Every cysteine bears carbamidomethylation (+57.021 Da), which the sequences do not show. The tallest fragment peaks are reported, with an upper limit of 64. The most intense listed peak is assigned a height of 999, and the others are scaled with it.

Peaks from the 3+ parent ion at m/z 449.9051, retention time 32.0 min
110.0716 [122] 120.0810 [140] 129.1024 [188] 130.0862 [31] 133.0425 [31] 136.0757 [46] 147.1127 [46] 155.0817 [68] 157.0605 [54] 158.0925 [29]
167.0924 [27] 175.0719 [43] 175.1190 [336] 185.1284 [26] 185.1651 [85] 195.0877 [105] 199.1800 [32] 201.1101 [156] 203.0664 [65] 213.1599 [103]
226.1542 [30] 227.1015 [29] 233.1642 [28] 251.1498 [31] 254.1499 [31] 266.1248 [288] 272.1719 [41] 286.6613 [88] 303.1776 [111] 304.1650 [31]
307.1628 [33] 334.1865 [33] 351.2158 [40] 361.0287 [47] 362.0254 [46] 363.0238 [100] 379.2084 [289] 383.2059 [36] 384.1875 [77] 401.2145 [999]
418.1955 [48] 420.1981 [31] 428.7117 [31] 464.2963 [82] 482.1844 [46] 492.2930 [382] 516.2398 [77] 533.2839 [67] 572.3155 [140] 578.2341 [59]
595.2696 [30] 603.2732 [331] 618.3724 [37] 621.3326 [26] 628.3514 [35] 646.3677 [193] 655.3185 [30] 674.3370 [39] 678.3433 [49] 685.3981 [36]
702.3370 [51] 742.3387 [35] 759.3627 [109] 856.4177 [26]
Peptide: GHALLPGVSDPER
Probability correct: 99%
Modifications: none; Molecular formula: C58H94N18O19; Calculated monoisotopic mass: 1346.6943 Da; Precursor mass error: -0.6 ppm; Explained intensity: 70%; Backbone bonds with an ion: 11 of 12; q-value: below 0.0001; Protein's organism: Frankia alni
Ions assigned: y3 = 401.2145, b5 = 492.2930, y1 = 175.1190, y5 = 603.2732, b4 = 379.2084, b3 = 266.1248, b7 = 646.3677, y3²⁺ = 201.1101, imm(H) = 110.0716, y7 = 759.3627, b2 = 195.0877, a5 = 464.2963, y3-NH3 = 384.1875, y4 = 516.2398, PG internal = 155.0817, y10-NH3²⁺ = 533.2839, SD internal = 203.0664, y6 = 702.3370, SD-CO internal = 175.0719, a4 = 351.2158, a7 = 618.3724, y3-H2O = 383.2059, b7-H2O = 628.3514, y7-NH3 = 742.3387, y8²⁺ = 428.7117, y2 = 304.1650, y8-NH3²⁺ = 420.1981, PGV internal = 254.1499, y1-NH3 = 158.0925, PE internal = 227.1015, a2 = 167.0924, AL internal = 185.1284, y8 = 856.4177

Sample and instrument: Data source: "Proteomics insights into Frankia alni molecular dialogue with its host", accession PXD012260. Source organism: Frankia alni ACN14a. Proteolytic enzyme: trypsin. MS/MS acquired on Q Exactive.